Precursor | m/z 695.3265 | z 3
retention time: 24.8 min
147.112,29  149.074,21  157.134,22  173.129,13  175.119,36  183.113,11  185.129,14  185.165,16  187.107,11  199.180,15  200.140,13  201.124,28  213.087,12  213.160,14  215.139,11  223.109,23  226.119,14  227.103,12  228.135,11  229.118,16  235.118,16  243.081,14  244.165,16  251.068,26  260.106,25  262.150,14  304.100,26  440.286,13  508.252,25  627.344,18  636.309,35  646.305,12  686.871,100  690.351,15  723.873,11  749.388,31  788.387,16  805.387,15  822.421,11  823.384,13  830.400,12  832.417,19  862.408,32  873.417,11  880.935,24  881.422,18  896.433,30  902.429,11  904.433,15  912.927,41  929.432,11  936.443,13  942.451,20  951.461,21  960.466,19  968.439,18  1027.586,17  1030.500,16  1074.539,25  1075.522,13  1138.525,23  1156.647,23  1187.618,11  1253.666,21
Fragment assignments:
ion	m/z
y1	175.119
y4	508.252
y5	636.309
y6	749.388
y7	896.433
y9	1138.525
y11^2	690.351
y13^2	805.387
y15^2	912.927
b2	260.106
b14^2	862.408
y9-CH4SO	1074.539
y10-CH4SO	1187.618
y15-CH4SO^2	880.935
y15-NH3^2	904.433
y16-NH3^2	968.439
b2-NH3	243.081
Top hit: MQTNDDKINQM[Oxidation]IQFADR - fairly high
Modified residues: oxidation on M11
Monoisotopic mass: 2082.9463 Da
Explained intensity: 33%
Bonds covered: 10 of 16
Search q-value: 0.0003
Protein match: Spectrin beta chain (PMEA_00014507, A0AAU9X0S5)
Position in protein: 1260-1276

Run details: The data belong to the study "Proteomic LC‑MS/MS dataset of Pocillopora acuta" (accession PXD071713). Sample species: Pocillopora acuta. The sample: material: whole larvae (pool of 10); time: stage 4 settler. enzyme=trypsin. The instrument was Q Exactive HF, and the fragmentation method was HCD.